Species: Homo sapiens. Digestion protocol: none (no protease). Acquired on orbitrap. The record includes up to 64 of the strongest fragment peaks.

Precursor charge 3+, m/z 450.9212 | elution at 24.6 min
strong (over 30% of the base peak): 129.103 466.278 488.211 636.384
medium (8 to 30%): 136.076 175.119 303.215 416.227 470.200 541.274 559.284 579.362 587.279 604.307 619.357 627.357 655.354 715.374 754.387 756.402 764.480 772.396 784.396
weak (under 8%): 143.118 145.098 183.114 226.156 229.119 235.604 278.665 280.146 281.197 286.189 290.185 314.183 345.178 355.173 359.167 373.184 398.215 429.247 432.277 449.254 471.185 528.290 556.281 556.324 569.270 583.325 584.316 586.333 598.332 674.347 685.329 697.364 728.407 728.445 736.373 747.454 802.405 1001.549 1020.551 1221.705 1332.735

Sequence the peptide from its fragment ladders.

Given a precursor m/z of 450.9212 and a charge of 3+, the neutral mass equals 1349.742 Da.

The y series is read from the C-terminus and starts from water plus a proton (19.018):
y1 175.119: +156.101 = R
y2 303.215: +128.096 = K
y3 466.278: +163.063 = Y
y4 579.362: +113.084 = L/I
y5 636.384: +57.022 = G
y6 764.480: +128.096 = K
y? 1221.705: +457.225 = an unresolved gap
What remains between the final y ion and the whole peptide (MH+)? 129.04 = E

b series, N-terminal end first, starting from the mass of a proton (1.007):
b? 373.184: +372.177 = perhaps W + W
b? 488.211: +115.027 = D
b? 587.279: +99.068 = V
b? 715.374: +128.095 = K
b? 772.396: +57.022 = G

Between the cleavages of b 373.184 and y 1221.705, by the precursor mass: 243.13 = perhaps D + K, or R + S (order unknown)

The steps fix E[243.13]DVKGLYKR, where a mass stands for residues that they leave open. Read L as L or I.

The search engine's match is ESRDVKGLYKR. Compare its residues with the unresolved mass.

- SR: calculated 243.133, observed 243.13
The peptide's calculated mass is 1349.742 Da.

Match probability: 0.99
Assigned peaks: 136.076 -> immonium Y; 175.119 -> y1+; 235.604 -> b4-H2O++; 286.189 -> y2-NH3+; 290.185 -> y4++; 303.215 -> y2+; 355.173 -> b3-H2O+; 359.167 -> int(SRD); 373.184 -> b3+; 432.277 -> y7++; 449.254 -> y3-NH3+; 466.278 -> y3+; 470.200 -> b4-H2O+; 471.185 -> b4-NH3+; 488.211 -> b4+; 559.284 -> a5+; 569.270 -> b5-H2O+; 579.362 -> y4+; 587.279 -> b5+; 619.357 -> y5-NH3+; 636.384 -> y5+; 697.364 -> b6-H2O+; 715.374 -> b6+; 747.454 -> y6-NH3+; 754.387 -> b7-H2O+; 764.480 -> y6+; 772.396 -> b7+; 1221.705 -> y10+